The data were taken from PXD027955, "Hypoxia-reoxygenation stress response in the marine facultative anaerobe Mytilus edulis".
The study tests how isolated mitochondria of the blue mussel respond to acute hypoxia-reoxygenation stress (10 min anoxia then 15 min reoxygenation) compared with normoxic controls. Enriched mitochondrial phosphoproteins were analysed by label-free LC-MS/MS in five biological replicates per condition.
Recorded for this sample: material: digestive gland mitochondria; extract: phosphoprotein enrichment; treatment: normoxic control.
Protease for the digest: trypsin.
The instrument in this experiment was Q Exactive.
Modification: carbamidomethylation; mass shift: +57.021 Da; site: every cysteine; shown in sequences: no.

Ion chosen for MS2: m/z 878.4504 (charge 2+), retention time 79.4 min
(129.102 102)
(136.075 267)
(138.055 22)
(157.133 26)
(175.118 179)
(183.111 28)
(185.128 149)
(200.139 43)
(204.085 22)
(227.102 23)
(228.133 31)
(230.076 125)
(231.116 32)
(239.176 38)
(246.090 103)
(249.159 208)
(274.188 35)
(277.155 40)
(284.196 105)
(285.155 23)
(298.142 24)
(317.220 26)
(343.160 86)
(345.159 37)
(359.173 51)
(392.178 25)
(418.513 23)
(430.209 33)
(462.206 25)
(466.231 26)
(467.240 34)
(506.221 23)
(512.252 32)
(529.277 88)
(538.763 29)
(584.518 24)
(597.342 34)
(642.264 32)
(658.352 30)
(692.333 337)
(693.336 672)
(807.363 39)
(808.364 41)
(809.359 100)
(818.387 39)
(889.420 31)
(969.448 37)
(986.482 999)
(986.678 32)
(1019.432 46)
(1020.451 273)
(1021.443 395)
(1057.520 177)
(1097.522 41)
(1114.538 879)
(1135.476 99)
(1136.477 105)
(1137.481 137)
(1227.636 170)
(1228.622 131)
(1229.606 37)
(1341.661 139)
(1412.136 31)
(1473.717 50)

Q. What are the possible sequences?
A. LAVMNIGAPACGANAAVR
Confidence in the match: 0.99

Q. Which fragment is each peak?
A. [(157.133, "a2"), (175.118, "y1"), (185.128, "b2"), (200.139, "int NI-CO"), (228.133, "int NI"), (231.116, "int VM"), (246.090, "int MN"), (274.188, "y2"), (284.196, "b3"), (285.155, "int NIG"), (345.159, "int VMN"), (359.173, "int MNI"), (512.252, "b5-NH3"), (529.277, "b5"), (658.352, "y7"), (818.387, "y8"), (889.420, "y9"), (969.448, "y10-NH3"), (986.482, "y10"), (1057.520, "y11"), (1097.522, "y12-NH3"), (1114.538, "y12"), (1227.636, "y13"), (1341.661, "y14")]
Probably co-isolated: YIDNIDPDDPEYQR (2+, m/z 876.89): b2 277.155, b3 392.178, b4 506.221, y5 692.333, y6 807.363, y8 1019.432